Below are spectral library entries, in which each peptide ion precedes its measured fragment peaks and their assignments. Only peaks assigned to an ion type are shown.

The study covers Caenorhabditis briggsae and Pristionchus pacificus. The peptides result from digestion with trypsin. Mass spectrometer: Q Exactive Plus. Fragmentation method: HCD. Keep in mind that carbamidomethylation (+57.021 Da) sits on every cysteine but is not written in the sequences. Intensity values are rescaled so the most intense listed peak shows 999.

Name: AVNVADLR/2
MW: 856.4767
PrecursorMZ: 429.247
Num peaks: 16
72.082 517 immonium V
86.097 430 immonium L/I
87.056 115 immonium N
88.040 46 immonium D
143.118 999 a2
171.113 456 b2
175.119 93 y1
186.124 153 int VN-CO
214.119 95 int VN
285.156 182 b3
288.203 390 y2
403.229 59 y3
474.267 218 y4
573.337 124 y5
670.352 66 y6-NH3
687.379 482 y6
Confidence: 0.99

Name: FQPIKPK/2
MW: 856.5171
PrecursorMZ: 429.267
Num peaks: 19
70.066 246 immonium P
84.045 58 immonium Q-NH3
84.081 98 immonium K-NH3
86.097 259 immonium L/I
101.071 57 immonium Q
120.081 999 immonium F
129.103 411 y1-H2O
130.087 42 y1-NH3
147.113 90 y1
183.150 63 int PI-CO
211.144 102 int PI
226.155 43 y2-H2O
244.166 133 y2
259.108 197 b2-NH3
276.135 430 b2
291.703 130 y5(2+)
339.240 128 int PIK
372.262 64 y3
582.398 823 y5
Confidence: 0.85

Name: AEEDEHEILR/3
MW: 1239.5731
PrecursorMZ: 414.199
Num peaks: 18
86.097 931 immonium L/I
102.056 738 immonium E
110.072 213 immonium H
173.092 999 a2
175.119 381 y1
201.087 457 b2
288.204 181 y2
334.199 403 y5(2+)
389.714 282 y6-H2O(2+)
398.720 190 y6(2+)
401.287 212 y3
456.233 331 y7(2+)
511.750 896 y8-H2O(2+)
520.754 574 y8(2+)
530.329 317 y4
576.270 682 y9-H2O(2+)
585.275 339 y9(2+)
667.391 167 y5
Confidence: 0.99

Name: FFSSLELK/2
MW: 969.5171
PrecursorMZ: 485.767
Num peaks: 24
84.082 25 immonium K-NH3
86.097 141 immonium L/I
120.081 999 immonium F
129.102 57 y1-H2O
130.087 19 y1-NH3
147.113 48 y1
201.123 11 int SL
242.186 12 y2-H2O
243.133 21 int LE
260.197 79 y2
267.149 410 a2
270.145 12 int SSL-H2O
288.156 10 int SSL
295.144 76 b2
371.228 15 y3-H2O
389.240 16 y3
417.197 40 int SSLE
476.759 15 precursor-H2O(2+)
502.321 12 y4
589.357 37 y5
658.378 18 y6-H2O
676.388 388 y6
805.445 18 y7-H2O
823.456 94 y7
Confidence: 0.99

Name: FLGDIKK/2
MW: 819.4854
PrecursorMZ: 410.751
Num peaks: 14
84.082 57 immonium K-NH3
86.097 395 immonium L/I
120.081 999 immonium F
129.102 208 y1-H2O
130.087 31 y1-NH3
147.113 82 y1
233.165 547 a2
242.186 33 int IK
261.160 111 b2
275.208 48 y2
337.216 29 y6(2+)
388.291 60 y3
560.341 446 y5
673.424 117 y6
Confidence: 0.95